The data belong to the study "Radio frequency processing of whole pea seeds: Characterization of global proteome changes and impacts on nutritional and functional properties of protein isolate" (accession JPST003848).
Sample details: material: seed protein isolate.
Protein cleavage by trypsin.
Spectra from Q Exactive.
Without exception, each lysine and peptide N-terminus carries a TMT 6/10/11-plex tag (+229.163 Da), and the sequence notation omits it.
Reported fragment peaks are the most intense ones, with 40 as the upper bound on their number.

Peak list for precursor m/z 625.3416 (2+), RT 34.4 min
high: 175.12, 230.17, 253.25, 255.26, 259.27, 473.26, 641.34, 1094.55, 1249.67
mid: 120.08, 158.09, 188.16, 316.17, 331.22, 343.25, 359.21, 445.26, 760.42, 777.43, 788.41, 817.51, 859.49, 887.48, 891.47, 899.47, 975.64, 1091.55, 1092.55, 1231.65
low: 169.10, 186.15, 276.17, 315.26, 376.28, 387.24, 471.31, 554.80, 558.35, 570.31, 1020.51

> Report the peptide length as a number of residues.
The peptide has 9 residues.

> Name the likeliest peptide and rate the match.
1. ENPAFVSTR [almost certain]

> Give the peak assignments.
1249.67 → precursor
230.17 → intact tag
641.34 → b_4
175.12 → y_1
473.26 → b_2
788.41 → b_5
777.43 → y_7
359.21 → b_1
891.47 → y_8
760.42 → a_5
331.22 → a_1
120.08 → imm F
859.49 → a_6
158.09 → y_1-NH3
316.17 → PAF internal
887.48 → b_6
445.26 → a_2
570.31 → b_3
276.17 → y_2

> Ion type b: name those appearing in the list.
b1, b2, b3, b4, b5 and b6.